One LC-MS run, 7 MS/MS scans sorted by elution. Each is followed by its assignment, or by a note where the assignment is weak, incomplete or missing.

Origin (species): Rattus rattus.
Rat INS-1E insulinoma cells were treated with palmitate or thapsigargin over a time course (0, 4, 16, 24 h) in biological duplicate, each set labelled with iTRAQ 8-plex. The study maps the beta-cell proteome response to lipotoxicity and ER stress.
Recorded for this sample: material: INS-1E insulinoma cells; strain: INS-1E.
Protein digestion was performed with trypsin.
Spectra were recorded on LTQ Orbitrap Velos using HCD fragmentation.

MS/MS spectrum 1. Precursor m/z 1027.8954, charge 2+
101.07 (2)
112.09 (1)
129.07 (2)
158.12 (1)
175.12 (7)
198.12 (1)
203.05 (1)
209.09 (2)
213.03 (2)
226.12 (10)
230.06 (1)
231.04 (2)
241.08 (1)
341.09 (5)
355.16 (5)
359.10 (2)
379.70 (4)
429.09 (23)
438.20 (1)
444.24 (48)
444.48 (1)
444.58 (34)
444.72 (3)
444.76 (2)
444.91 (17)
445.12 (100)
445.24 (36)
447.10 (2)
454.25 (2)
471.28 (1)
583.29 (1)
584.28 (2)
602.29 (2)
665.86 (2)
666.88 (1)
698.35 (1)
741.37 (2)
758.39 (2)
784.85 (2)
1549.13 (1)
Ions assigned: no assignments
Top candidate: unassigned
Neutral mass: 2053.776 Da

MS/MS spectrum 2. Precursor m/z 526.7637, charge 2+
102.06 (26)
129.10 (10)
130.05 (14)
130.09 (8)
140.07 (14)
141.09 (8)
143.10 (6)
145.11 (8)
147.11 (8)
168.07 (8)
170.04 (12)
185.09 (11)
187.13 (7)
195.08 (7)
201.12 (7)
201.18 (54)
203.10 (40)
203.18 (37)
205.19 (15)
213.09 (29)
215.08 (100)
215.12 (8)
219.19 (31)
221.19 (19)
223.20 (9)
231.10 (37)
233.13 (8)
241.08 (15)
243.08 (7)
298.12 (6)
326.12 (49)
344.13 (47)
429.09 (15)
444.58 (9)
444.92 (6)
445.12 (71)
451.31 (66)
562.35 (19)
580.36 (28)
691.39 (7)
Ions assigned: no assignments
Top candidate: unidentified
Neutral mass: 1051.513 Da

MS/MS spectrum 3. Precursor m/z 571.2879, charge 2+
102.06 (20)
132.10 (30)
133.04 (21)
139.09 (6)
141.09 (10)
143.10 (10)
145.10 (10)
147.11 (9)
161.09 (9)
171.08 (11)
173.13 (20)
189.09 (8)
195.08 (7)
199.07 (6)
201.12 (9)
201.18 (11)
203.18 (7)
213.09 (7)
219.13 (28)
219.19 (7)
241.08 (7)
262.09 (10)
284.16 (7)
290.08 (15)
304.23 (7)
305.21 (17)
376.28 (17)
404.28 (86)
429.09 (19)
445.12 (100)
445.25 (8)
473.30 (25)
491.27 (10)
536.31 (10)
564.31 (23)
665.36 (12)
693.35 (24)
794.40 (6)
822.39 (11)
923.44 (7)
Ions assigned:
- 102.06: E immonium
- 132.10: y(1)
- 133.04: C(cam) immonium
- 201.12: y(2)-18
- 219.13: y(2)
- 305.21: intact tag
- 376.28: a(1)
- 404.28: b(1)
- 536.31: a(2)
- 564.31: b(2)
- 665.36: a(3)
- 693.35: b(3)
- 794.40: a(4)
- 822.39: b(4)
- 923.44: b(5)
Top candidate: [iTRAQ8plex]-VC[Carbamidomethyl]EETSL [high, 99%]
PTMs: an iTRAQ 8-plex tag on the N-terminus and carbamidomethylation on C2
Precursor error: -2.4 ppm
Neutral mass: 1140.561 Da

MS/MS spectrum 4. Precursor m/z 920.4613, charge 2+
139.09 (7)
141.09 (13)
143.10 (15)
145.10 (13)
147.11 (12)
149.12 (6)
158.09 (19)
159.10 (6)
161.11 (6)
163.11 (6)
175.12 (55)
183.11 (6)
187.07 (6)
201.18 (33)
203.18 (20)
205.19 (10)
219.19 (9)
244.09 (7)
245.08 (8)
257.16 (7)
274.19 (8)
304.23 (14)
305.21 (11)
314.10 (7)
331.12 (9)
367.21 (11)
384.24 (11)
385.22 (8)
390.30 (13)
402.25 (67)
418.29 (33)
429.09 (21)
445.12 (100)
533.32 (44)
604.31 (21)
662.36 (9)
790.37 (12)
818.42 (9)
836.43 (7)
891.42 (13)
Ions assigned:
- 158.09: y(1)-17
- 175.12: y(1)
- 187.07: int GE
- 244.09: int DQ
- 245.08: int DE
- 257.16: y(2)-17
- 274.19: y(2)
- 305.21: intact tag
- 331.12: int SDQ
- 384.24: y(3)-18
- 385.22: y(3)-17
- 390.30: a(1)
- 402.25: y(3)
- 418.29: b(1)
- 533.32: b(2)
- 604.31: y(5)
- 662.36: b(3)
- 790.37: y(7)
- 818.42: b(5)-18
- 836.43: b(5)
- 891.42: y(8)
Top candidate: [iTRAQ8plex]-IDESSLTGESDQVR [high, 99%]
PTMs: an iTRAQ 8-plex tag on the N-terminus
Precursor error: -4.6 ppm
Neutral mass: 1838.908 Da

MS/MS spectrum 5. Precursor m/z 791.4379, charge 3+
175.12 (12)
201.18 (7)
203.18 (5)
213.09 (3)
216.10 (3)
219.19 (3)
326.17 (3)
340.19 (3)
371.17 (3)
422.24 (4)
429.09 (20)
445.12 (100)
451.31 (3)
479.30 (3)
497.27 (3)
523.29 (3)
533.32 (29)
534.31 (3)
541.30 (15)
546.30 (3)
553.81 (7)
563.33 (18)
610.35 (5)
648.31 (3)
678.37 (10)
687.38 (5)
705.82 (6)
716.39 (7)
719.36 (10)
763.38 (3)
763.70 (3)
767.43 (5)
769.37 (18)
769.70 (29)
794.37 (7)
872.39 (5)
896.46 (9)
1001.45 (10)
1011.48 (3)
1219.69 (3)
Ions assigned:
- 216.10: y(2)-18
- 326.17: int LPD
- 340.19: int PEL
- 422.24: int PPIN
- 497.27: b(6)^2+
- 523.29: y(5)-18
- 533.32: b(2)
- 541.30: y(5)
- 553.81: b(7)^2+
- 610.35: b(8)^2+
- 687.38: int PHPELL
- 716.39: b(10)^2+
- 767.43: b(4)
- 1219.69: b(8)
Top candidate: [iTRAQ8plex]-LDPHPELLPDLSSLPPINT [fairly high, 90%]
PTMs: an iTRAQ 8-plex tag on the N-terminus
Precursor error: -1.0 ppm
Neutral mass: 2371.292 Da

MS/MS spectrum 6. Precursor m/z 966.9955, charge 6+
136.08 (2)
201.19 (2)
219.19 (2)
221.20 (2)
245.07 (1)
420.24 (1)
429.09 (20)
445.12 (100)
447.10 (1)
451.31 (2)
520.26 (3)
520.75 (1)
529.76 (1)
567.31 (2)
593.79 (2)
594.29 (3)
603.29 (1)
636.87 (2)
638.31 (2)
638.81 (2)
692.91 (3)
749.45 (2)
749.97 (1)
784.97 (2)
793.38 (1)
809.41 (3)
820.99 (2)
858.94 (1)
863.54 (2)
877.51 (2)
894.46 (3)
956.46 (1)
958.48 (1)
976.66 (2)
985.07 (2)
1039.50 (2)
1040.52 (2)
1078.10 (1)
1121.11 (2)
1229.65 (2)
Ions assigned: no assignments
Top candidate: no peptide assigned
Neutral mass: 5795.929 Da

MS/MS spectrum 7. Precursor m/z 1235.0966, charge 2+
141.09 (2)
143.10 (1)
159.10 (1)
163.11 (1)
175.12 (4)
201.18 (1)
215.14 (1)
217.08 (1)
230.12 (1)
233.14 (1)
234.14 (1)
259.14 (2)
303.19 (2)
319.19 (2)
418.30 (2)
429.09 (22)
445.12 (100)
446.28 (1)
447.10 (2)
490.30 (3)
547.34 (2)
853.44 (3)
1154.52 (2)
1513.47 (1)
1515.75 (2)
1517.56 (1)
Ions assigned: no assignments
Top candidate: not identified
Neutral mass: 2468.179 Da